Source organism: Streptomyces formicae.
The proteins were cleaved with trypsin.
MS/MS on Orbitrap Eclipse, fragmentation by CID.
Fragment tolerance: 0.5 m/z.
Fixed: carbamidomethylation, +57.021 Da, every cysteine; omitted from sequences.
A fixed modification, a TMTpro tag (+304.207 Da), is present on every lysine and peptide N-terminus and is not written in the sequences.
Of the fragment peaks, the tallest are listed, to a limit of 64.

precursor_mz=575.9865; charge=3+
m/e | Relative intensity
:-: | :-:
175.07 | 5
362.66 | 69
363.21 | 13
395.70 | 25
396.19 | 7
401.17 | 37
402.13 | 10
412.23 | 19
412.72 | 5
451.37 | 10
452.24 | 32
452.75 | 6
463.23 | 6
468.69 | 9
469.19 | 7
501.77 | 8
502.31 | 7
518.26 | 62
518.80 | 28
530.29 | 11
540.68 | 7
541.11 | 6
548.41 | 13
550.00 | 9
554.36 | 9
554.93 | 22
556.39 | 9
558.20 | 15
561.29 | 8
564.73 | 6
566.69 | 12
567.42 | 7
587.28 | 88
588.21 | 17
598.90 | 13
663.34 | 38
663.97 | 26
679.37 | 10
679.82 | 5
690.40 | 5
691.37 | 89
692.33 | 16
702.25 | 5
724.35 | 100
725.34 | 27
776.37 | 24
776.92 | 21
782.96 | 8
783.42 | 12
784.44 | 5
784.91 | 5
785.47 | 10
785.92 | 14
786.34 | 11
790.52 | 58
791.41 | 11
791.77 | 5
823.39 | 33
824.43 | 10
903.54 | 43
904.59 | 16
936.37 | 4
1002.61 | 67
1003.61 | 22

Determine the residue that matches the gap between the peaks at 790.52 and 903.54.
The spacing of 113.02 matches leucine or isoleucine (L/I), whose residue mass is 113.08.

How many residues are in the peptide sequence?
Its length is 13 residues.

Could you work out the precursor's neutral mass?
1724.938 Da, obtained as 3 × (m/z − 1.00728).

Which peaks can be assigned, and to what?
y1 +R at 175.07, y3 +PE at 401.17, y4 +E at 530.29, y5 +G at 587.28, y6 +H at 724.35, y6^2 at 362.66, y7 +V at 823.39, y7^2 at 412.23, y8 +L at 936.37, y8^2 at 468.69, y9^2 +V at 518.26, b2 +TG at 463.23, b4 +ID at 691.37, b5 +V at 790.52, b6 +L at 903.54, b6^2 at 452.24, b7 +V at 1002.61, b7^2 at 501.77, b9^2 +HG at 598.90, b10^2 +E at 663.34, b12^2 +PE at 776.37, b8-H2O^2 at 561.29, a3 at 548.41, y3 13C at 402.13, y5 13C at 588.21, b4 13C at 692.33, y6 13C at 725.34, b5 13C at 791.41, y7 13C at 824.43, b6 13C at 904.59, b7 13C at 1003.61

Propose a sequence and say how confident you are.
- TGIDVLVHGEPER (confidence 0.99)

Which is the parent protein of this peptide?
5-methyltetrahydropteroyltriglutamate--homocysteine methyltransferase (metE, A0A291QLD3), residues 490 to 502.

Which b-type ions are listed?
b2, b4, b5, b6, b7, b9, b10 and b12.